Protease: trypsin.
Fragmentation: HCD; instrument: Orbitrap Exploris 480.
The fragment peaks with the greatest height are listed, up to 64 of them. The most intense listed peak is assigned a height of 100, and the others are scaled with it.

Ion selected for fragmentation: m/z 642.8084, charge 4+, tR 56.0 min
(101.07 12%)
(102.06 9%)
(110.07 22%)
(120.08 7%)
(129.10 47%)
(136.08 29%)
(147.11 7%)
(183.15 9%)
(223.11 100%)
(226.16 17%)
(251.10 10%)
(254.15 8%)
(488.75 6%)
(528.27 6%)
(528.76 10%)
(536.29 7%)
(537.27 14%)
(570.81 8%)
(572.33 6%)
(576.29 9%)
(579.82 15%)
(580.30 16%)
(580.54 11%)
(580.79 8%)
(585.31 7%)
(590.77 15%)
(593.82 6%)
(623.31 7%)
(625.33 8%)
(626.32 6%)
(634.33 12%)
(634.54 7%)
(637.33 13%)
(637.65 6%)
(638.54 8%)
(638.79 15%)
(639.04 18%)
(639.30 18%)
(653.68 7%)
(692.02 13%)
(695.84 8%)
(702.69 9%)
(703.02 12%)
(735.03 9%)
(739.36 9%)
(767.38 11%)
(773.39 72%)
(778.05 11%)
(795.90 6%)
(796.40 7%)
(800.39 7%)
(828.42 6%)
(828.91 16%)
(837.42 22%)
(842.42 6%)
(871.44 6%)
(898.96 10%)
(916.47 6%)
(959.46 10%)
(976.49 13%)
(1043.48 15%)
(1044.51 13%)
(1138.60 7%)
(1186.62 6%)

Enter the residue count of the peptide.
The peptide has 22 residues.

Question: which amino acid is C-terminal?
That is arginine (R).

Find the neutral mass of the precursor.
Neutral mass: 2567.204 Da; formula: (m/z − 1.00728) × 4.

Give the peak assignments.
* 536.29 = y4
* 637.33 = y5 +T
* 800.39 = y6 +Y
* 871.44 = y7 +A
* 1043.48 = y9 +GD
* 590.77 = y10²⁺ +H
* 695.84 = y12²⁺ +PI
* 739.36 = y13²⁺ +S
* 795.90 = y14²⁺ +L
* 916.47 = y16²⁺ +QI
* 702.69 = y18³⁺ +HH
* 773.39 = y20³⁺ +PD
* 251.10 = b2 +SY
* 528.27 = b14³⁺
* 638.79 = y11-NH3²⁺
* 976.49 = y17-NH3²⁺
* 1044.51 = y18-H2O²⁺
* 223.11 = a2
* 101.07 = Q immonium
* 110.07 = H immonium
* 136.08 = Y immonium
* 703.02 = y18³⁺ iso1
* 796.40 = y14²⁺ iso1

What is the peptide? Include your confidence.
1) SYPDHHQILSPIHGDAYTYTPR (prob. 99%)

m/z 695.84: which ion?
Identity of m/z 695.84: y12²⁺ - the last 12 residues (PIHGDAYTYTPR), charge 2+.

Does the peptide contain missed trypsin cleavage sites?
The peptide contains none.